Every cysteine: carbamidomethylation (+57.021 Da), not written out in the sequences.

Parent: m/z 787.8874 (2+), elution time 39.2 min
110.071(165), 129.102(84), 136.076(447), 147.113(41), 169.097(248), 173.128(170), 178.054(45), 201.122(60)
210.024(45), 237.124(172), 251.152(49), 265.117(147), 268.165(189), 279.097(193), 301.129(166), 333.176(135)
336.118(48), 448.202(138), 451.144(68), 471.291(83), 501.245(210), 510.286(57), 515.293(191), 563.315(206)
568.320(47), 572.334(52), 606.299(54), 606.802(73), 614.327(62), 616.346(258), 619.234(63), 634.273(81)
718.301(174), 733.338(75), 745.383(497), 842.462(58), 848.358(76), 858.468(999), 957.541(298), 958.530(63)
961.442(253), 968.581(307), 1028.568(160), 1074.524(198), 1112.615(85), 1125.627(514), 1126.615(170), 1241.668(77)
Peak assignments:
ion	m/z
y1	147.113
y3	333.176
y4	448.202
y6	634.273
y7	733.338
y8	848.358
y9	961.442
y10	1074.524
y11²⁺	606.299
b2	201.122
b4	501.245
b5	614.327
y1-H2O	129.102
a2	173.128
imm H	110.071
imm Y	136.076
y11²⁺ 13C	606.802
Leading candidate: TVYHILDVGEN[+0.9840]GEK
Probability: 99%
Mods: deamidation on N11 | Molecular formula: C69H107N17O25 | Calculated monoisotopic mass: 1573.7624 Da | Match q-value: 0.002 | Organism: Amycolatopsis mediterranei

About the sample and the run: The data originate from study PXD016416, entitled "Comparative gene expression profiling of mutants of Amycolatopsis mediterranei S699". The sample material stems from Amycolatopsis mediterranei S699. Recorded for this sample: material: cells. Peptides were produced with trypsin as the protease. Source instrument: Q Exactive.